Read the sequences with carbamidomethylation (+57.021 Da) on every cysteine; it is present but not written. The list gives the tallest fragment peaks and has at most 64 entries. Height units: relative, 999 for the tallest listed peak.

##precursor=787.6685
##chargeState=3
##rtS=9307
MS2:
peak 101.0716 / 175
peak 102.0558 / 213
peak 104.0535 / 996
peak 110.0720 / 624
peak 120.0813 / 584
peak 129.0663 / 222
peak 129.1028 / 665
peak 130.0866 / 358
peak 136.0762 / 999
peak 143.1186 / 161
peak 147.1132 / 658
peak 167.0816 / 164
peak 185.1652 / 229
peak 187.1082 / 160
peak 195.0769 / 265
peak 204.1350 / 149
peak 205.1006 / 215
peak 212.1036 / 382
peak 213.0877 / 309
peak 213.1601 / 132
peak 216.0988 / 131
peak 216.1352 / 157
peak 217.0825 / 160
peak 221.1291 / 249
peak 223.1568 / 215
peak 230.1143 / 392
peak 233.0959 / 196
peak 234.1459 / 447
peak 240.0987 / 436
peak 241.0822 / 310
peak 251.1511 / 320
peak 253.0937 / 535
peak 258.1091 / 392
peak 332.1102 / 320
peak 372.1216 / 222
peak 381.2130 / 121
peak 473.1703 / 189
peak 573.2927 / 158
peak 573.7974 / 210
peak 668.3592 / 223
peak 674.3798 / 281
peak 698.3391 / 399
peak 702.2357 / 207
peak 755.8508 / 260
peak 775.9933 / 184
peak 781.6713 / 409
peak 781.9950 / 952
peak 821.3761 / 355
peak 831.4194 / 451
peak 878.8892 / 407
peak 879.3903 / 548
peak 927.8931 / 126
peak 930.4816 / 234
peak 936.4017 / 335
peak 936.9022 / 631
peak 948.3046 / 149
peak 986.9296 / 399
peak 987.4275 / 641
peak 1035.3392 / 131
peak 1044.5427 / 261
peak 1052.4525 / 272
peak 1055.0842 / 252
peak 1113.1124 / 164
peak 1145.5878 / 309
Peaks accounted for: 147.1132 = y1 | 234.1459 = y2 | 381.2130 = y3 | 668.3592 = y5 | 831.4194 = y6 | 930.4816 = y7 | 1044.5427 = y8 | 1145.5878 = y9 | 573.2927 = y9^2+ | 698.3391 = y11^2+ | 755.8508 = y12^2+ | 821.3761 = y13^2+ | 878.8892 = y14^2+ | 936.4017 = y15^2+ | 986.9296 = y16^2+ | 1052.4525 = y17^2+ | 258.1091 = b2 | 129.1028 = y1-18 | 130.0866 = y1-17 | 216.1352 = y2-18 | 927.8931 = y15-17^2+ | 240.0987 = b2-18 | 241.0822 = b2-17 | 372.1216 = b3-17 | 473.1703 = b4-17 | 702.2357 = b6-18 | 948.3046 = b8-18 | 1035.3392 = b9-18 | 101.0716 = a1 | 230.1143 = a2 | 781.6713 = prec-18^3+ | 781.9950 = prec-17^3+ | 205.1006 = internal MT-28 | 216.0988 = internal TN | 217.0825 = internal TD | 233.0959 = internal MT | 332.1102 = internal TDD | 102.0558 = imm E | 104.0535 = imm M | 120.0813 = imm F | 136.0762 = imm Y | 573.7974 = y9^2+ M+1 | 879.3903 = y14^2+ M+1 | 936.9022 = y15^2+ M+1 | 987.4275 = y16^2+ M+1
ID: QEMTDDMDSYTNVYRMFSK (confidence 0.99)
Calculated mass: 2359.9759 Da | Precursor error: +3.3 ppm | Intensity explained: 77% | Organism: Homo sapiens

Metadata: The sample was sourced from Homo sapiens. The sample: method: Q Exactive, LC-MS/MS. For digestion, trypsin was used. Note that fragmentation was by HCD.